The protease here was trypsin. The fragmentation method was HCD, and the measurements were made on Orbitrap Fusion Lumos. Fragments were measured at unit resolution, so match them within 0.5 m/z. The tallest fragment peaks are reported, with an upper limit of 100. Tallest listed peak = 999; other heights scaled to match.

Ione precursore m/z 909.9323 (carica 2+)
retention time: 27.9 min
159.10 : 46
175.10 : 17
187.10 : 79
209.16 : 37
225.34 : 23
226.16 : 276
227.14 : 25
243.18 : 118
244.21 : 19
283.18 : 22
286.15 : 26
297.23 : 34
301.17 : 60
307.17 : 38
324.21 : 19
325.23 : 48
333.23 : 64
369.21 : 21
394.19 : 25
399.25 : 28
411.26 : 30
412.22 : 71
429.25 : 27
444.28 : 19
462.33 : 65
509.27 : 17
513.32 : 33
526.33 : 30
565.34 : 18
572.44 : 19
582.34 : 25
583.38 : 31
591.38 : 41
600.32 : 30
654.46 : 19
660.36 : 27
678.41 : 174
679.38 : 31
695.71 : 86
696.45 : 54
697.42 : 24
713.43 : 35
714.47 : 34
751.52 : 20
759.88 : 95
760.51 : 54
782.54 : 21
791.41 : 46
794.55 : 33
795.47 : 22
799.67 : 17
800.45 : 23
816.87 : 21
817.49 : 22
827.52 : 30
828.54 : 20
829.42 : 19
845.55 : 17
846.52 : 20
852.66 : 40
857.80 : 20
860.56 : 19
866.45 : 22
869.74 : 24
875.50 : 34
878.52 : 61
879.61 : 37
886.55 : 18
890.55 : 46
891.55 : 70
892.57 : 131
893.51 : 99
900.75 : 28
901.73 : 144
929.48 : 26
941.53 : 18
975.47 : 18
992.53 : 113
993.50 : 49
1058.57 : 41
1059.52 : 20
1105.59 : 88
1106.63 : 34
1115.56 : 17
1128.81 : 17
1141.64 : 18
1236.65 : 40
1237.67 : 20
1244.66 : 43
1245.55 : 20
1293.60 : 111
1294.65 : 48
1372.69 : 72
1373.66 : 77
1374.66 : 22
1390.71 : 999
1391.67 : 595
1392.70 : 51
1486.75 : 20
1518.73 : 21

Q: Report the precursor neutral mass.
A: Subtract 1.00728 from the m/z and multiply the result by 2: 1817.850 Da.

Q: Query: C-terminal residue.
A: Lysine, symbol K.

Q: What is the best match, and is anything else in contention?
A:
* DANKPGMINSISEEGEK [99%]

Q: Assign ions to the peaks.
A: 1390.71 y13+, 1391.67 y13+ M+1, 678.41 y6+, 992.53 y9+, 1293.60 y12+, 759.88 y14++, 1105.59 y10+, 695.71 y13++, 187.10 b2+, 1373.66 y13-NH3+, 1372.69 y13-H2O+, 412.22 b4-NH3+, 462.33 y4+, 333.23 y3+, 878.52 y8+, 301.17 b3+, 696.45 b7-H2O+, 993.50 y9+ M+1, 1294.65 y12+ M+1, 159.10 a2+, 791.41 y7+, 591.38 y5+, 1236.65 y11+, 879.61 y8+ M+1, 1106.63 y10+ M+1, 583.38 b6+, 679.38 y6+ M+1, 411.26 b4-H2O+, 827.52 b8+, 526.33 b5+, 429.25 b4+, 660.36 y6-H2O+, 283.18 b3-H2O+, 1374.66 y13-NH3+ M+1, 1518.73 y14+, 828.54 b8+ M+1, 1237.67 y11+ M+1, 1486.75 b14+, 565.34 b6-H2O+, 1141.64 b11+, 941.53 b9+, 509.27 b5-NH3+